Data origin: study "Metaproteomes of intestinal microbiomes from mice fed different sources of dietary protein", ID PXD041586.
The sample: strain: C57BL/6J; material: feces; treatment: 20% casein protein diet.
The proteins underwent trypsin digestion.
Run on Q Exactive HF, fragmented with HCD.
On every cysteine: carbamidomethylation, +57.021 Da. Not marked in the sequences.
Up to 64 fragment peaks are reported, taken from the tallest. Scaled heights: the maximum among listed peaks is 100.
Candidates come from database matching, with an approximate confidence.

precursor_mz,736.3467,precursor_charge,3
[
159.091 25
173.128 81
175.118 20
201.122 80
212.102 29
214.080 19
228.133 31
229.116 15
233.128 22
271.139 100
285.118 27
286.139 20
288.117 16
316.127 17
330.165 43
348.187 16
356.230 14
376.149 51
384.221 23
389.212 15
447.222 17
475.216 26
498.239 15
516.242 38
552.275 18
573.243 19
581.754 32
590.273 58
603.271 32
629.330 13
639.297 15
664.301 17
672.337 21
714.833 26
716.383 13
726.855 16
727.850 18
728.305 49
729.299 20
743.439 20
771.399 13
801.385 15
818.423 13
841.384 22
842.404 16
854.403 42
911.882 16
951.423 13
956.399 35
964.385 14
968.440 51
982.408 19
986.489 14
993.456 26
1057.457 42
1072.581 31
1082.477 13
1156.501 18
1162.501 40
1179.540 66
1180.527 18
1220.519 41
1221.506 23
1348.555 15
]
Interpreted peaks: y3 +NQK = 389.212 | y4 +Y = 552.275 | y5 +S = 639.297 | y8 +GGT = 854.403 | y9 +N = 968.440 | y10 +N = 1082.477 | y11 +P = 1179.540 | y11 2+ = 590.273 | b2 +SL = 201.122 | b3 +E = 330.165 | b4 +W = 516.242 | b5 +I = 629.330 | b7 +GD = 801.385 | y9-NH3 = 951.423 | y11-NH3 = 1162.501 | y11-NH3 2+ = 581.754 | b4-H2O = 498.239 | a2 = 173.128 | internal-IGD = 286.139 | imm. W = 159.091
Ranking:
1) SLEWIGDINPNNGGTSYNQK (confidence 90%)
Modifications: none
Formula: C95H143N27O34
Mass error: -4.9 ppm
Cleavages seen: 12 of 19
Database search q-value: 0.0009
Neutral mass: 2206.018 Da